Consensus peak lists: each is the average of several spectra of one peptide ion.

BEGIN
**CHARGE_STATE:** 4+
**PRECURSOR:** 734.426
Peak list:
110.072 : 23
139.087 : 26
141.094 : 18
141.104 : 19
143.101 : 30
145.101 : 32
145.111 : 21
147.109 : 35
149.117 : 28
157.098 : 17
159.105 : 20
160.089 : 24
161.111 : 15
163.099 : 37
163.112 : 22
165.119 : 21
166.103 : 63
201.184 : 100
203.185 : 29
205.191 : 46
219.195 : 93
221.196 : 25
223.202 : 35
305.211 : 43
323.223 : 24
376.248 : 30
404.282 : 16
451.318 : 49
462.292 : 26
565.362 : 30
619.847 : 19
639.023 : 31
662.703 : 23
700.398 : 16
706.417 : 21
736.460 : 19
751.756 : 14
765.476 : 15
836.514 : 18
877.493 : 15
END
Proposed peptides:
- [iTRAQ8plex]-AK[iTRAQ8plex]DEADEK[iTRAQ8plex]DAIATVNK[iTRAQ8plex]: near certain
PTMs: an iTRAQ 8-plex tag on the N-terminus, an iTRAQ 8-plex tag on K2, an iTRAQ 8-plex tag on K8 and an iTRAQ 8-plex tag on K16
Molecular formula: C99[13C]28H216N32[15N]4O41
Organism: Escherichia coli
Order not fixed by the main ion series: K2-D3, E4-D6, E7-D9, T13-V14
Ions assigned: 305.211 (cleaved tag), 376.248 (b(1)), 451.318 (y(1)), 462.292 (b(3)(2+)), 565.362 (y(2)), 619.847 (b(6)(2+)), 639.023 (b(9)(3+)), 662.703 (b(10)(3+)), 700.398 (b(11)(3+)), 765.476 (y(4)), 836.514 (y(5))

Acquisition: The origin of the sample is Escherichia coli. Peptides were fragmented with HCD.